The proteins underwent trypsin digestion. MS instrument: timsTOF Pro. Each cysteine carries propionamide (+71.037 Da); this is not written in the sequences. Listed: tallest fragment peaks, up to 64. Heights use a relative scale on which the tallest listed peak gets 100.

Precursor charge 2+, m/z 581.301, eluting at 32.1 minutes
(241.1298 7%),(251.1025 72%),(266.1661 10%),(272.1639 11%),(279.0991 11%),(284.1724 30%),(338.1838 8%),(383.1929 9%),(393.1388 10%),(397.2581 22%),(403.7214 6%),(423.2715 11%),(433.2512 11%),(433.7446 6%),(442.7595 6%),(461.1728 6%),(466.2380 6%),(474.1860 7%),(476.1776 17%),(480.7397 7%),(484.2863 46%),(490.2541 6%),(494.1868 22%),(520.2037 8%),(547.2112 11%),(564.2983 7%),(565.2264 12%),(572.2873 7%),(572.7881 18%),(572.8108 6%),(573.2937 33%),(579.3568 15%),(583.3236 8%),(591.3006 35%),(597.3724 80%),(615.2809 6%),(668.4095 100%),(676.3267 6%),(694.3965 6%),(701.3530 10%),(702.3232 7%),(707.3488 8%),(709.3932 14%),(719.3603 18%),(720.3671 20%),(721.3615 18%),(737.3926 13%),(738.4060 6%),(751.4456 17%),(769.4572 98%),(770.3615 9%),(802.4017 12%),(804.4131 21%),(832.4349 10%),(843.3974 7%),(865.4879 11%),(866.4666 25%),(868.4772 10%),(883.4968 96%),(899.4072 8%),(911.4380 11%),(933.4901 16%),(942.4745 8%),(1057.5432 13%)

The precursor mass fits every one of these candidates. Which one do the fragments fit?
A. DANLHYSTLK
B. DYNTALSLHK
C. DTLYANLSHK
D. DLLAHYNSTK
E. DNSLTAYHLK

DYNTALSLHK, candidate B.

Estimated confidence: 0.99
Peak labels:
- a2+, 251.10
- b2+, 279.10
- y2+, 284.17
- int(SLH), 338.18
- b3+, 393.14
- y3+, 397.26
- y8-H2O++, 433.25
- y8-NH3++, 433.74
- b4-H2O+, 476.18
- y4+, 484.29
- b4+, 494.19
- b5-H2O+, 547.21
- b5+, 565.23
- precursor-H2O++, 572.29
- precursor-NH3++, 572.79
- y5-H2O+, 579.36
- y5+, 597.37
- y6+, 668.41
- y7-H2O+, 751.45
- y7+, 769.46
- y8-H2O+, 865.49
- y8-NH3+, 866.47
- y8+, 883.50